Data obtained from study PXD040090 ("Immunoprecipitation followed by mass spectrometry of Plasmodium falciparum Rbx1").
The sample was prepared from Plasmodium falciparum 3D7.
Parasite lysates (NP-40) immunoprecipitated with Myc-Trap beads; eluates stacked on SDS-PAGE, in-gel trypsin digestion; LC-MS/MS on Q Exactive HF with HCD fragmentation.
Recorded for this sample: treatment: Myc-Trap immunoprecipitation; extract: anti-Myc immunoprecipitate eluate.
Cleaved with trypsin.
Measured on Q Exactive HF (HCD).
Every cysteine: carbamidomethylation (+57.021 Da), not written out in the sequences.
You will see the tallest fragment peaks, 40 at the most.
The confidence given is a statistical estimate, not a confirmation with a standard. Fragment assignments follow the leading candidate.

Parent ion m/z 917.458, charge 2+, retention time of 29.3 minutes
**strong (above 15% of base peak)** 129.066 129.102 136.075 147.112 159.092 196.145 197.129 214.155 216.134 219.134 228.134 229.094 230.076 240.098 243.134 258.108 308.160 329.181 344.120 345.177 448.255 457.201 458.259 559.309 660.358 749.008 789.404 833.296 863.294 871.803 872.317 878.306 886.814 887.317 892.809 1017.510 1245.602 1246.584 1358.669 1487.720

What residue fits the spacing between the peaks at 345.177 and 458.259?
The spacing comes out at 113.082. That corresponds to leucine or isoleucine (L/I), residue mass 113.084.

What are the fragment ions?
y2 at 219.13 | b2 at 216.13 | b3 at 345.18 | b4 at 458.26 | b5 at 559.31 | b6 at 660.36 | b7 at 789.40 | b9 at 1017.51 | b11 at 1245.60 | b12 at 1358.67 | b13 at 1487.72 | y3-H2O at 329.18 | int. DNN at 344.12 | int. IDNN at 457.20

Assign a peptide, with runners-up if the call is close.
SKELTTEIDNNIEQIS
Assignment confidence: confident
Also possible: none found

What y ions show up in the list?
y2.

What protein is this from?
Keratin, type I cytoskeletal 10 (KRT10, P13645, Homo sapiens), residues 344 to 359.

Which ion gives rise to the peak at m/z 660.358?
Peak m/z 660.358 -> b6: the first 6 residues (SKELTT), charge 1+.

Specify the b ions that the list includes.
b2, b3, b4, b5, b6, b7, b9, b11, b12 and b13.